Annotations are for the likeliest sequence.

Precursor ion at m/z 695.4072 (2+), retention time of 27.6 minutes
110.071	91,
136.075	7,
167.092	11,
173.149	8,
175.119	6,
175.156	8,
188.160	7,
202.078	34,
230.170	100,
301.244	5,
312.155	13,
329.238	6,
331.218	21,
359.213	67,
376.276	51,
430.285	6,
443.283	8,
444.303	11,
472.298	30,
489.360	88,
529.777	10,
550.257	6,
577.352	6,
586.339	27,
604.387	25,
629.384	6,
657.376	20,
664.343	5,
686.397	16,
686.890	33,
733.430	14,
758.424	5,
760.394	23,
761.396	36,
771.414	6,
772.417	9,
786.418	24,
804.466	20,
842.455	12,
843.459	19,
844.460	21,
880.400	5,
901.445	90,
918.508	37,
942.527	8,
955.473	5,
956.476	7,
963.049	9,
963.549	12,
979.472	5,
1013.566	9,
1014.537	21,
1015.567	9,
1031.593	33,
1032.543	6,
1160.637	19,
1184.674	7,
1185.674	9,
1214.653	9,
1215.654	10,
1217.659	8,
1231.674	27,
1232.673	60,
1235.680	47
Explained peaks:
- 230.17: intact tag
- 331.22: a1
- 359.21: b1
- 376.28: y1
- 444.30: a2
- 472.30: b2
- 489.36: y2
- 586.34: b3
- 604.39: y3
- 629.38: a4
- 657.38: b4
- 686.40: parent-H2O++
- 686.89: parent-NH3++
- 733.43: y4
- 758.42: a5
- 786.42: b5
- 804.47: y5
- 901.45: b6
- 918.51: y6
- 1014.54: b7
- 1031.59: y7
Top candidate: [+229.1629]-EINAEDLK[+229.1629] (good, 90%)
Modifications: a TMT 6/10/11-plex tag on the N-terminus and a TMT 6/10/11-plex tag on K8; Elemental formula: C55[13C]8H106N12[15N]2O20; Intensity explained: 54%; Bonds covered: 7 of 7; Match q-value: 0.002; Source protein: M28 family peptidase (EU348_21680, A0A411DTE9); Residues: 45-52; Measured neutral mass: 1388.800 Da

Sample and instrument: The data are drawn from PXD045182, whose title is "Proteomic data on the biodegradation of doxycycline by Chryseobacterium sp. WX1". Taxon: Chryseobacterium sp. P567. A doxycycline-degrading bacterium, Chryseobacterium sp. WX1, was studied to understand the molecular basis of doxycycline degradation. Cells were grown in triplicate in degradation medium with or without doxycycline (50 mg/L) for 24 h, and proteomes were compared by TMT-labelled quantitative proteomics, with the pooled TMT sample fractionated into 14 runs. Sample details: strain: WX1; material: cells; time: 24 h; medium: doxycycline degradation medium. Proteins were subjected to digestion with trypsin. Instrument and fragmentation method: Orbitrap Exploris 480, HCD.